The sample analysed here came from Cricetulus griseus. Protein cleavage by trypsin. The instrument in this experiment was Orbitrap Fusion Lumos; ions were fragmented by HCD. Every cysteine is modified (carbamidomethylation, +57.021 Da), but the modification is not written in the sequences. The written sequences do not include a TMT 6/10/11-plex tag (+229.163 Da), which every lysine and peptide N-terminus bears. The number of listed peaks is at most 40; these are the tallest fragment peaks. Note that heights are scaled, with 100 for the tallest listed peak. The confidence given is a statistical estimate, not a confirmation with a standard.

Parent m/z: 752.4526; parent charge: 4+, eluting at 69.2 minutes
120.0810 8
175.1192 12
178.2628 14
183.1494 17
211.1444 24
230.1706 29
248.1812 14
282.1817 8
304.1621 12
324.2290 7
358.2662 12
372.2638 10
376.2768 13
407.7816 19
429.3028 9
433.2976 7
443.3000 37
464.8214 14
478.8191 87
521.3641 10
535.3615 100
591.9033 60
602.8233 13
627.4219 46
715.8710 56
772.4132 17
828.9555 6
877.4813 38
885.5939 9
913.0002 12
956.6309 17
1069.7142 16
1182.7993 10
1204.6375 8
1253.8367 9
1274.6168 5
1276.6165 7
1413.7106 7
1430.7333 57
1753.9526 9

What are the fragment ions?
175.1192,y1
183.1494,int(PL-CO)
211.1444,int(PL)
230.1706,whole tag
282.1817,int(LAP)
304.1621,y2
324.2290,int(PLL)
372.2638,b3²⁺
407.7816,b4²⁺
443.3000,b5²⁺
478.8191,b6²⁺
535.3615,b7²⁺
591.9033,b8²⁺
602.8233,y8²⁺
627.4219,b9²⁺
715.8710,y10²⁺
772.4132,y11²⁺
828.9555,y12²⁺
877.4813,y13²⁺
885.5939,b5
913.0002,y14²⁺
956.6309,b6
1069.7142,b7
1182.7993,b8
1204.6375,y8
1253.8367,b9
1413.7106,y10-NH3
1430.7333,y10
1753.9526,y13

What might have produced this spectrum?
KGVAAALLAPLLPEGVKEEEER - 99%

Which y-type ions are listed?
y1, y2, y8, y10, y11, y12, y13 and y14.

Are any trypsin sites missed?
Missed cleavage count: 2; located after K1 and K17.